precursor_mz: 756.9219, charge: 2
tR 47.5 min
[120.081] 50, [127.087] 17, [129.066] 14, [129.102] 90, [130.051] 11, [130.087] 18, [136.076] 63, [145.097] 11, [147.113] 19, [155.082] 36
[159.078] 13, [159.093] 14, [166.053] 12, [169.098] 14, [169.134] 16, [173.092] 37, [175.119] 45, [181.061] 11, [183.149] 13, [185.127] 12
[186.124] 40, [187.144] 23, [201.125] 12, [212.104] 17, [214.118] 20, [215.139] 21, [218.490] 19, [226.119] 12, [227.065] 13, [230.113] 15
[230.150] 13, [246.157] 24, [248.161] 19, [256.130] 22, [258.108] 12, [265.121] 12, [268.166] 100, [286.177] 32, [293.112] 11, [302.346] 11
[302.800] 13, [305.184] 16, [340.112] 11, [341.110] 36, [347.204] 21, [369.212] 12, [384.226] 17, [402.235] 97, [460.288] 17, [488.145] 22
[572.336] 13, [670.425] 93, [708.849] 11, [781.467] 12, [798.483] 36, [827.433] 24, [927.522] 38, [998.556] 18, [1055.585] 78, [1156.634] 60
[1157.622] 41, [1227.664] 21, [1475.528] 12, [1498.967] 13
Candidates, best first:
1) ATLATGAEQPLLTAR, 99%
Formula: C65H113N19O22
Calculated mass: 1511.8308 Da
Explained intensity: 48%
Bond coverage: 12 of 14
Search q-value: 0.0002
Neutral mass: 1511.829 Da
Fragment ions:
internal GA	129.066
a2	145.097
b2-H2O	155.082
internal TG	159.078
b2	173.092
y1	175.119
internal LA	185.127
internal TL-CO	187.144
internal ATG-H2O	212.104
internal TL	215.139
internal QP	226.119
internal ATG	230.113
y2	246.157
internal EQ	258.108
b3-H2O	268.166
b3	286.177
y3	347.204
y4	460.288
y6	670.425
y7	798.483
y8	927.522
y9	998.556
y10	1055.585
y11	1156.634
y12	1227.664

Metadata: Experimental condition: material: conidial surface peptides (trypsin shaving); medium: potato dextrose agar. The proteins had been digested by trypsin. Run on Q Exactive HF.